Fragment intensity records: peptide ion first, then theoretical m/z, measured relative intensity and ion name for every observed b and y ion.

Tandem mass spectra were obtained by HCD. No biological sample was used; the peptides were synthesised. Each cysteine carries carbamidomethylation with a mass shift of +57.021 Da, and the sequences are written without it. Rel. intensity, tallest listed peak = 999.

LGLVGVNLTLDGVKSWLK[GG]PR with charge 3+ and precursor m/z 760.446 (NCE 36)
pic 171.113 / 460 = b(2)
pic 175.119 / 260 = y(1)
pic 272.172 / 589 = y(2)
pic 284.197 / 929 = b(3)
pic 514.310 / 330 = y(3)
pic 592.849 / 330 = y(9)^2
pic 627.394 / 290 = y(4)
pic 650.362 / 180 = y(10)^2
pic 757.428 / 370 = y(12)^2
pic 813.473 / 380 = y(5)
pic 870.991 / 300 = y(14)^2
pic 900.505 / 999 = y(6)
pic 949.036 / 859 = y(16)^2
pic 1028.600 / 919 = y(7)
pic 1184.690 / 939 = y(9)
pic 1299.717 / 729 = y(10)
pic 1412.801 / 529 = y(11)
pic 1513.849 / 360 = y(12)

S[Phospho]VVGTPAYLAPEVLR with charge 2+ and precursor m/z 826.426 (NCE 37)
pic 175.119 / 70 = y(1)
pic 267.074 / 100 = b(2)
pic 288.203 / 20 = y(2)
pic 366.142 / 80 = b(3)
pic 387.271 / 50 = y(3)
pic 564.824 / 20 = y(10)^2
pic 613.367 / 290 = y(5)
pic 684.404 / 280 = y(6)
pic 797.488 / 230 = y(7)
pic 960.551 / 230 = y(8)
pic 1031.588 / 140 = y(9)
pic 1128.641 / 999 = y(10)
pic 1229.689 / 40 = y(11)
pic 1286.710 / 250 = y(12)
pic 1385.779 / 10 = y(13)

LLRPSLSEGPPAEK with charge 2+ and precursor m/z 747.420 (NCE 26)
pic 147.113 / 342 = y(1)
pic 276.155 / 410 = y(2)
pic 383.277 / 643 = b(3)
pic 444.245 / 233 = y(4)
pic 525.801 / 342 = b(10)^2
pic 541.298 / 465 = y(5)
pic 574.327 / 219 = b(11)^2
pic 598.320 / 739 = y(6)
pic 609.846 / 397 = b(12)^2
pic 634.336 / 192 = y(12)^2
pic 674.367 / 260 = b(13)^2
pic 680.445 / 260 = b(6)
pic 896.520 / 890 = b(8)
pic 953.541 / 999 = b(9)
pic 1050.594 / 274 = b(10)
pic 1111.563 / 725 = y(11)
pic 1218.684 / 588 = b(12)
pic 1347.727 / 657 = b(13)

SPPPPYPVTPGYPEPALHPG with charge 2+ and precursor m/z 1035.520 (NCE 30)
pic 173.092 / 90 = y(2)
pic 185.092 / 180 = b(2)
pic 282.145 / 130 = b(3)
pic 310.151 / 180 = y(3)
pic 379.198 / 50 = b(4)
pic 591.325 / 150 = y(6)
pic 618.306 / 10 = y(12)^2
pic 639.314 / 80 = b(6)
pic 716.367 / 50 = y(14)^2
pic 797.899 / 20 = y(15)^2
pic 817.420 / 120 = y(8)
pic 835.435 / 40 = b(8)
pic 846.425 / 60 = y(16)^2
pic 894.951 / 430 = y(17)^2
pic 936.483 / 50 = b(9)
pic 943.478 / 999 = y(18)^2
pic 949.478 / 30 = b(18)^2
pic 980.484 / 20 = y(9)
pic 992.004 / 100 = y(19)^2
pic 1037.505 / 20 = y(10)
pic 1134.558 / 210 = y(11)
pic 1235.605 / 80 = y(12)
pic 1253.620 / 40 = b(12)
pic 1334.674 / 20 = y(13)
pic 1431.727 / 230 = y(14)
pic 1479.715 / 70 = b(14)
pic 1691.843 / 90 = y(16)
pic 1760.889 / 20 = b(17)
pic 1788.896 / 90 = y(17)
pic 1885.948 / 40 = y(18)

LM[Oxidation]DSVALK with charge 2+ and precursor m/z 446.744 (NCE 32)
pic 147.113 / 450 = y(1)
pic 260.197 / 340 = y(2)
pic 261.127 / 110 = b(2)
pic 331.234 / 330 = y(3)
pic 376.154 / 80 = b(3)
pic 390.202 / 80 = y(7)^2
pic 430.302 / 80 = y(4)
pic 463.186 / 30 = b(4)
pic 517.334 / 280 = y(5)
pic 562.254 / 20 = b(5)
pic 632.361 / 999 = y(6)
pic 779.397 / 599 = y(7)

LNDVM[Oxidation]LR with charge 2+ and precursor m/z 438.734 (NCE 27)
pic 175.119 / 120 = y(1)
pic 228.134 / 330 = b(2)
pic 267.657 / 10 = y(4)^2
pic 288.203 / 140 = y(2)
pic 343.161 / 160 = b(3)
pic 382.192 / 30 = y(6)^2
pic 435.238 / 519 = y(3)
pic 534.307 / 350 = y(4)
pic 649.334 / 999 = y(5)
pic 763.377 / 849 = y(6)

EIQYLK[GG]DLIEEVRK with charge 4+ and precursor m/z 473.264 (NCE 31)
pic 147.113 / 40 = y(1)
pic 201.645 / 30 = y(3)^2
pic 243.134 / 60 = b(2)
pic 266.166 / 40 = y(4)^2
pic 303.214 / 50 = y(2)
pic 330.687 / 120 = y(5)^2
pic 371.193 / 50 = b(3)
pic 387.229 / 340 = y(6)^2
pic 402.282 / 190 = y(3)
pic 415.238 / 200 = y(9)^3
pic 443.771 / 160 = y(7)^2
pic 452.933 / 230 = y(10)^3
pic 501.285 / 609 = y(8)^2
pic 507.287 / 320 = y(11)^3
pic 531.325 / 360 = y(4)
pic 534.256 / 40 = b(4)
pic 549.974 / 20 = y(12)^3
pic 622.354 / 310 = y(9)^2
pic 660.367 / 999 = y(5)
pic 678.896 / 130 = y(10)^2
pic 760.428 / 50 = y(11)^2
pic 773.452 / 220 = y(6)
pic 886.536 / 40 = y(7)
pic 1001.563 / 60 = y(8)

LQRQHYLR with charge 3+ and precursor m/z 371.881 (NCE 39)
pic 175.119 / 999 = y(1)
pic 242.150 / 40 = b(2)
pic 288.203 / 260 = y(2)
pic 294.666 / 60 = y(4)^2
pic 398.251 / 90 = b(3)
pic 436.746 / 40 = y(6)^2
pic 451.266 / 350 = y(3)
pic 500.775 / 40 = y(7)^2
pic 526.310 / 20 = b(4)
pic 588.325 / 130 = y(4)
pic 716.384 / 70 = y(5)